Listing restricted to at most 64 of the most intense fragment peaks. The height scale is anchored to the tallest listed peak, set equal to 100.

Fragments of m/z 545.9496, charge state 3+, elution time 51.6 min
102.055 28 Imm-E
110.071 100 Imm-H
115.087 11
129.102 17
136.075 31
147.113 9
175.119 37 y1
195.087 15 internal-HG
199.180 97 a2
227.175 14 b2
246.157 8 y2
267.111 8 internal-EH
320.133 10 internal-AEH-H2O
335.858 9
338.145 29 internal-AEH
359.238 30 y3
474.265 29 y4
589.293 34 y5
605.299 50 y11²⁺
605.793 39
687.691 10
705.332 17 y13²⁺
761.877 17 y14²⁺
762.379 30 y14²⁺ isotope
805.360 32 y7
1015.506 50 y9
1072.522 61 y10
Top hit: ILAEHGPLSEDDIAR [0.99]
PTMs: none | Monoisotopic mass: 1634.8264 Da | Neutral mass: 1634.827 Da

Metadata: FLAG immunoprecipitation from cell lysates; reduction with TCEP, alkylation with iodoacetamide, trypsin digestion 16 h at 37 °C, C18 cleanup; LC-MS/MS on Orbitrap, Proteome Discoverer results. Sample details: organism: Mycobacterium smegmatis; material: cell lysate immunoprecipitate; treatment: anti-FLAG pull-down; time: 12 h growth. Protein digestion was performed with trypsin. Run on orbitrap, fragmented with HCD.